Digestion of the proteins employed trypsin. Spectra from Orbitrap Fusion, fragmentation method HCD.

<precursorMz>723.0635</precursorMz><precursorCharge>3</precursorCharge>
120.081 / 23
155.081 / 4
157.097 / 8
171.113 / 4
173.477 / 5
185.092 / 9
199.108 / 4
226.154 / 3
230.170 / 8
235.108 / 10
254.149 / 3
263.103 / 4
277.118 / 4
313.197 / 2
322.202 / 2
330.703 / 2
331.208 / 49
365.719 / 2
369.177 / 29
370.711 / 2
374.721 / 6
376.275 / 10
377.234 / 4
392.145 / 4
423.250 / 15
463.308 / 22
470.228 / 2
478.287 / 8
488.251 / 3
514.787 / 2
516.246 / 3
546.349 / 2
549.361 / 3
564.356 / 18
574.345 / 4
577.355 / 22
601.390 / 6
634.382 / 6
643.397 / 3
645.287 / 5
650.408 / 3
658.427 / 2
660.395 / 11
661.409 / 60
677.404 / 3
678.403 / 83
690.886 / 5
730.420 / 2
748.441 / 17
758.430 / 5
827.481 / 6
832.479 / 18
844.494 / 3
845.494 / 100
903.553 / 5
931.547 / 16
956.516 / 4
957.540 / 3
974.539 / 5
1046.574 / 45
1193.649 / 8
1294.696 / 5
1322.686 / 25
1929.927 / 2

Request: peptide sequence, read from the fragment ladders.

The precursor appears at m/z 723.0635 with charge 3+; its neutral mass is 2166.169 Da.

y-ion ladder, read starting at the C-terminus, from H2O plus a proton (19.018):
y1 376.275: +357.257 = K(+229.16)
y2 463.308: +87.033 = S
y3 564.356: +101.048 = T
y4 661.409: +97.053 = P
y5 748.441: +87.032 = S
y6 845.494: +97.053 = P
y7 974.539: +129.045 = E
What remains between the final y ion and the whole peptide (MH+)? 1192.64 = a gap, not read here

Here is the b series, read from the N-terminus and starting from a proton (1.007):
b2 478.287: +477.280 = perhaps F + T, after taking off the terminal +229.16 (order unknown)
b3 577.355: +99.068 = V
b4 678.403: +101.048 = T
b6 832.479: +154.076 = perhaps G + P (order unknown)
b7 931.547: +99.068 = V
b8 1046.574: +115.027 = D
b9 1193.649: +147.075 = F
b10 1322.686: +129.037 = E

These steps get as far as (477.280 Da)VT(154.076 Da)VDFEPSPTSK[+229.1629], leaving the gaps open.

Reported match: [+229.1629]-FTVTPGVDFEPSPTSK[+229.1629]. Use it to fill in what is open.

477.280 = [+229.1629]-FT (calculated 477.279)
154.076 = PG (calculated 154.074)
Its calculated mass is 2166.161 Da, and the precursor gives 2166.169.

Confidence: 99%
Annotated peaks:
- 376.275: y1 +K[+229.1629]
- 463.308: y2 +S
- 564.356: y3 +T
- 661.409: y4 +P
- 331.208: y4 2+
- 748.441: y5 +S
- 374.721: y5 2+
- 845.494: y6 +P
- 423.250: y6 2+
- 974.539: y7 +E
- 478.287: b2 +[+229.1629]-FT
- 577.355: b3 +V
- 678.403: b4 +T
- 832.479: b6 +PG
- 931.547: b7 +V
- 1046.574: b8 +D
- 1193.649: b9 +F
- 1322.686: b10 +E
- 546.349: y3-H2O
- 643.397: y4-H2O
- 322.202: y4-H2O 2+
- 365.719: y5-H2O 2+
- 827.481: y6-H2O
- 660.395: b4-H2O
- 549.361: a3
- 650.408: a4
- 903.553: a7
- 1294.696: a10
- 155.081: int(PG)
- 157.097: int(GV)
- 171.113: int(TP-CO)
- 185.092: int(PS)
- 199.108: int(TP)
- 235.108: int(DF-CO)
- 254.149: int(PGV)
- 263.103: int(DF)
- 277.118: int(FE)
- 369.177: int(PGVD)
- 392.145: int(DFE)
- 470.228: int(PSPTS)
- 516.246: int(PGVDF)
- 645.287: int(PGVDFE)
- 120.081: imm F
- 230.170: whole tag